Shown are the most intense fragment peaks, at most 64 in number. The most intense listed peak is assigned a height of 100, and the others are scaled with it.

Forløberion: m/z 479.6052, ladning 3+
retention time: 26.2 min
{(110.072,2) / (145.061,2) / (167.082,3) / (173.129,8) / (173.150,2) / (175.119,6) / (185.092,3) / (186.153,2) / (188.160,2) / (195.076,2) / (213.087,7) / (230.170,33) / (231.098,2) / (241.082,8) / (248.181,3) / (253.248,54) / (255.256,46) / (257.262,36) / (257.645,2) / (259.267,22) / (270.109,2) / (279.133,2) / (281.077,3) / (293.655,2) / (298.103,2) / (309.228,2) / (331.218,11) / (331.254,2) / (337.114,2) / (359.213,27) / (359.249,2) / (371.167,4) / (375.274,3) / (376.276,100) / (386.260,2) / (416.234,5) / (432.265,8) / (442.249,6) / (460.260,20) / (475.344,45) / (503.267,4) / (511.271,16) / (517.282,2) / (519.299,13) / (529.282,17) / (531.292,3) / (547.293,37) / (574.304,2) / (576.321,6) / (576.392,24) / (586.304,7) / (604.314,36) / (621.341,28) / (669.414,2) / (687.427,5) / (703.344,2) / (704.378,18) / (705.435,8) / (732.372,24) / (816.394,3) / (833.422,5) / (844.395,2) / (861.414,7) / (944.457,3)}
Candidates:
- [TMT6plex]-ETSGQETVK[TMT6plex] [99%]
Elemental formula: C55[13C]8H107N13[15N]2O22
Mass error: +0.9 ppm
Intensity explained: 62%
Cleavages seen: 8 of 8
Neutral mass: 1435.794 Da
Explained peaks: y1 = 376.276 | y2 = 475.344 | b3 = 547.293 | b4 = 604.314 | whole tag = 230.170 | b1 = 359.213 | y3 = 576.392 | b5 = 732.372 | b2 = 460.260 | a5 = 704.378 | b3-H2O = 529.282 | a3 = 519.299 | a1 = 331.218 | y4 = 705.435 | a2 = 432.265 | b6 = 861.414 | b4-H2O = 586.304 | ET-H2O internal = 213.087 | a4 = 576.321 | b2-H2O = 442.249 | a6 = 833.422 | y4-H2O = 687.427 | b7-H2O = 944.457 | y8-NH3^2 = 531.292 | y1-NH3 = 359.249 | b6-NH3 = 844.395 | SG internal = 145.061 | ET internal = 231.098

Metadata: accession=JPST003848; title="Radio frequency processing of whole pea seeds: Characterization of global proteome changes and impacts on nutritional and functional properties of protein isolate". The material is from Lathyrus oleraceus subsp. oleraceus. Sample conditions: material: seed protein isolate. The digesting enzyme was trypsin. What were the spectra measured on? Q Exactive.